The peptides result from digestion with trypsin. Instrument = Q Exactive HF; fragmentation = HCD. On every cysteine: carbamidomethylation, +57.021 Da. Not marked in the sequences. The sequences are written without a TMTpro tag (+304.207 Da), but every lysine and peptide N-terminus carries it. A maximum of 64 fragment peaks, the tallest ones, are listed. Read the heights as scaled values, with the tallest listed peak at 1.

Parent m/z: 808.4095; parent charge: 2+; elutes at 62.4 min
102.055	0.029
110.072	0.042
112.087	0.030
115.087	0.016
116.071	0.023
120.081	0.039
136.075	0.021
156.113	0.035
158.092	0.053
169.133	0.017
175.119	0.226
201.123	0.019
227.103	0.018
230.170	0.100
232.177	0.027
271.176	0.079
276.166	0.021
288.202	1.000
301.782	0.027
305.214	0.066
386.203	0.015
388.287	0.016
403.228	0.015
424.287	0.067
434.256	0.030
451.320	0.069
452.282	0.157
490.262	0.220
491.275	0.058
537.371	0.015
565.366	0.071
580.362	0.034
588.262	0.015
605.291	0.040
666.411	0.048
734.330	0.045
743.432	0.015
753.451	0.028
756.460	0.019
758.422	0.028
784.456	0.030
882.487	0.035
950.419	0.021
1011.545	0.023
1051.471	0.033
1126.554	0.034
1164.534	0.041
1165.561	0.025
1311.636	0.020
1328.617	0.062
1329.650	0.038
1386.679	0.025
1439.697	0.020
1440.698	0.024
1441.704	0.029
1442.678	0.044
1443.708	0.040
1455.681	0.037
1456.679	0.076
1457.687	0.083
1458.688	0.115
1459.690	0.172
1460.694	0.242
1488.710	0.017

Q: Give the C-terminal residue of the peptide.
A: Arginine, R.

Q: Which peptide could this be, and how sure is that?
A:
* FLTSEEDSDLR	0.99

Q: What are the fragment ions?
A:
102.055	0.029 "E immonium"
110.072	0.042 "?"
112.087	0.030 "R-NH3 immonium"
115.087	0.016 "?"
116.071	0.023 "?"
120.081	0.039 "F immonium"
136.075	0.021 "?"
156.113	0.035 "?"
158.092	0.053 "y1-NH3"
169.133	0.017 "?"
175.119	0.226 "y1"
201.123	0.019 "?"
227.103	0.018 "?"
230.170	0.100 "?"
232.177	0.027 "?"
271.176	0.079 "y2-NH3"
276.166	0.021 "?"
288.202	1.000 "y2"
301.782	0.027 "?"
305.214	0.066 "intact tag"
386.203	0.015 "y3-NH3"
388.287	0.016 "?"
403.228	0.015 "y3"
424.287	0.067 "a1"
434.256	0.030 "?"
451.320	0.069 "?"
452.282	0.157 "b1"
490.262	0.220 "y4"
491.275	0.058 "?"
537.371	0.015 "a2"
565.366	0.071 "b2"
580.362	0.034 "?"
588.262	0.015 "y5-NH3"
605.291	0.040 "y5"
666.411	0.048 "b3"
734.330	0.045 "y6"
743.432	0.015 "?"
753.451	0.028 "b4"
756.460	0.019 "?"
758.422	0.028 "?"
784.456	0.030 "?"
882.487	0.035 "b5"
950.419	0.021 "y8"
1011.545	0.023 "b6"
1051.471	0.033 "?"
1126.554	0.034 "b7"
1164.534	0.041 "y10"
1165.561	0.025 "?"
1311.636	0.020 "?"
1328.617	0.062 "b9"
1329.650	0.038 "?"
1386.679	0.025 "?"
1439.697	0.020 "?"
1440.698	0.024 "?"
1441.704	0.029 "b10"
1442.678	0.044 "?"
1443.708	0.040 "?"
1455.681	0.037 "?"
1456.679	0.076 "?"
1457.687	0.083 "?"
1458.688	0.115 "?"
1459.690	0.172 "?"
1460.694	0.242 "?"
1488.710	0.017 "?"

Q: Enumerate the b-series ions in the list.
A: b1, b2, b3, b4, b5, b6, b7, b9 and b10.

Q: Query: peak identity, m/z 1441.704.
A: m/z 1441.704 is due to b10, that is, the first 10 residues (FLTSEEDSDL), charge 1+.